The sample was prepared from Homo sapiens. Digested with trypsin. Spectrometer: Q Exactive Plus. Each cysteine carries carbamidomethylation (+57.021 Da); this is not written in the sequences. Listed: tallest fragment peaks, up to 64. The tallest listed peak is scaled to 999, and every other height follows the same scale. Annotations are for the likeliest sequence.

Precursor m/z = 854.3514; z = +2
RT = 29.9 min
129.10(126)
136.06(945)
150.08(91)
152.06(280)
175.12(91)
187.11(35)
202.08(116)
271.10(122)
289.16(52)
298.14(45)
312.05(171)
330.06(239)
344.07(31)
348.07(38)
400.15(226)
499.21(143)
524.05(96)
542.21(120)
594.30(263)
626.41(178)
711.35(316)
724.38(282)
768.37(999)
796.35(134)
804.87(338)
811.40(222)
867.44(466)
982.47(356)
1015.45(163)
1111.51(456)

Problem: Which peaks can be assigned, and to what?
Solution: y1 = 175.12, y2 = 289.16, y6 = 711.35, y7 = 768.37, y8 = 867.44, y9 = 982.47, y10 = 1111.51, b2 = 202.08, b3-H3PO4 = 271.10, b4-H3PO4 = 400.15, b5-H3PO4 = 499.21

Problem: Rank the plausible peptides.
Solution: {"SNS[Phospho]EVEDVGPTSHNR": 0.95}